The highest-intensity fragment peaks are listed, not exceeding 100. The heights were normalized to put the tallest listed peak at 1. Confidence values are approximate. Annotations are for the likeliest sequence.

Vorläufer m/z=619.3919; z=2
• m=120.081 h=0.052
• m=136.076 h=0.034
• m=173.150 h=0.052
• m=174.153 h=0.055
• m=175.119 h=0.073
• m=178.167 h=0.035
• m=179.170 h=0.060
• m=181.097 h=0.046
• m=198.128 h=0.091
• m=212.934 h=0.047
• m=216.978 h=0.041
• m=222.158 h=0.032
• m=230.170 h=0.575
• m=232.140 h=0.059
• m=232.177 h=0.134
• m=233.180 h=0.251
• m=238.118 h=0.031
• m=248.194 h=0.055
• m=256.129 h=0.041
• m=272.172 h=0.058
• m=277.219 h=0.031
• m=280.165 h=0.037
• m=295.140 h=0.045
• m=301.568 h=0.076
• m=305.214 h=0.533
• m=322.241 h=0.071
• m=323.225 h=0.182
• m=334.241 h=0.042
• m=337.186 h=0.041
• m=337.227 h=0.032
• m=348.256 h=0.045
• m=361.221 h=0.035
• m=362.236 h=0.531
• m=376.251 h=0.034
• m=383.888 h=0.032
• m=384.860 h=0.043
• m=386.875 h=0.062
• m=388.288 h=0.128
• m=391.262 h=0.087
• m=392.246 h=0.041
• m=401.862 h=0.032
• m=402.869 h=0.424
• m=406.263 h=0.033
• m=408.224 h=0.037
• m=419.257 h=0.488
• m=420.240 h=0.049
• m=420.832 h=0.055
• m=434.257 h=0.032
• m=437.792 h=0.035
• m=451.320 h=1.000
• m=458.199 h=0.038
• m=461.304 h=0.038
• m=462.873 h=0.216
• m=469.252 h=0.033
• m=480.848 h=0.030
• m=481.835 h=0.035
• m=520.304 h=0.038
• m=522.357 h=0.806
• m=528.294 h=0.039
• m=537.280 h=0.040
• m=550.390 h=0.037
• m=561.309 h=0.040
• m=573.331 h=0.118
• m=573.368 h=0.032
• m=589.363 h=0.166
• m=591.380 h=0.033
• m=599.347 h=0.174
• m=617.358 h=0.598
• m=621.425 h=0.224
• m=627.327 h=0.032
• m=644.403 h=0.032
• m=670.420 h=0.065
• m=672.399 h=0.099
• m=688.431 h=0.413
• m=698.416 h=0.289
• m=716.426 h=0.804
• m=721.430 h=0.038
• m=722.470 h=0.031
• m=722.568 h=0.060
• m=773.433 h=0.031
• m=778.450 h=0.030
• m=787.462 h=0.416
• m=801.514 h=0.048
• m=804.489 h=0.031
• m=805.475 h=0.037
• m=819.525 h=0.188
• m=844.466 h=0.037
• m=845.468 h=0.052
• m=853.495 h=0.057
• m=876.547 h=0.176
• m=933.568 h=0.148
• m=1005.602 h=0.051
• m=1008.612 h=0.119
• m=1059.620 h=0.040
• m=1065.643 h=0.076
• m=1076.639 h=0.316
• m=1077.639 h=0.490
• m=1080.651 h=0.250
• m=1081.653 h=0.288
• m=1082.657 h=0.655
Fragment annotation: int GPT-18 at 238.118 | int GPT at 256.129 | intact tag at 305.214 | a(1) at 334.241 | b(1) at 362.236 | a(2) at 391.262 | b(2) at 419.257 | y(1) at 451.320 | y(2) at 522.357 | a(4) at 589.363 | b(4)-18 at 599.347 | b(4) at 617.358 | y(3) at 621.425 | a(5) at 688.431 | b(5)-18 at 698.416 | b(5) at 716.426 | y(4) at 722.470 | b(6) at 787.462 | y(5)-18 at 801.514 | y(5) at 819.525 | y(6) at 876.547
Top candidate: [TMTpro]-GGPTVAK[TMTpro] (high)
Modified residues: a TMTpro tag on the N-terminus and a TMTpro tag on K7
Formula: C43[13C]14H98N10[15N]4O15
Calculated monoisotopic mass: 1236.7687 Da
Error: +0.4 ppm
Share of listed intensity explained: 50%
Bond coverage: 6 of 6

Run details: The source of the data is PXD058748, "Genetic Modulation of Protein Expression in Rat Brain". Organism: Rattus norvegicus. Sample details: material: whole brain. Digestion: trypsin. Spectra were recorded on Orbitrap Fusion using HCD fragmentation.